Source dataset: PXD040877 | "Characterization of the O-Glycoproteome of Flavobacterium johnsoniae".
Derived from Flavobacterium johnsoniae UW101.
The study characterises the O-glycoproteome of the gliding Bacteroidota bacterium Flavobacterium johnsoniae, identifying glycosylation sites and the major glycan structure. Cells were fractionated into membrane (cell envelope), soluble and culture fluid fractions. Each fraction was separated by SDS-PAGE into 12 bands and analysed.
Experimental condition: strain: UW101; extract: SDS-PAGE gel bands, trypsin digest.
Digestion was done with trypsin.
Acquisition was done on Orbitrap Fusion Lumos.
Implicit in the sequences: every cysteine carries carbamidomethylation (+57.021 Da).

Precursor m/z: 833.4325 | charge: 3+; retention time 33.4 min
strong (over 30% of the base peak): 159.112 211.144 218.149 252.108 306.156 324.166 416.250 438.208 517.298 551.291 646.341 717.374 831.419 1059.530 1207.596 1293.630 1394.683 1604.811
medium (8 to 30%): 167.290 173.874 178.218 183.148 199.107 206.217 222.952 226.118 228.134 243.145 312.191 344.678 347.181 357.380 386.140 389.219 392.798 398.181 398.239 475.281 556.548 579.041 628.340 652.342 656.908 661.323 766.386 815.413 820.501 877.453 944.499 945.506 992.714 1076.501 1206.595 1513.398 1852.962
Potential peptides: {"SVHNLTNKPLTSFDLNAETPTAK": "99%"}
Modified residues: none
Chemical formula: C109H176N30O37
Calculated monoisotopic mass: 2497.2813 Da
Matched intensity: 72%
Backbone bonds with an ion: 17 of 22
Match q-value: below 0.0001
Organism: Flavobacterium johnsoniae
Fragment assignments: [(159.112, "a2"), (183.148, "internal PL-CO"), (199.107, "internal TP"), (211.144, "internal PL"), (218.149, "y2"), (228.134, "internal NL"), (243.145, "internal NK"), (252.108, "internal HN"), (306.156, "b3-H2O"), (312.191, "internal PLT"), (324.166, "b3"), (398.239, "y4-H2O"), (416.250, "y4"), (438.208, "b4"), (517.298, "y5"), (551.291, "b5"), (646.341, "y6"), (652.342, "b6"), (717.374, "y7"), (766.386, "b7"), (831.419, "y8"), (877.453, "b8-NH3"), (944.499, "y9"), (945.506, "y9 isotope"), (1059.530, "y10"), (1206.595, "y11"), (1207.596, "y11 isotope"), (1293.630, "y12"), (1394.683, "y13"), (1604.811, "y15"), (1852.962, "b17")]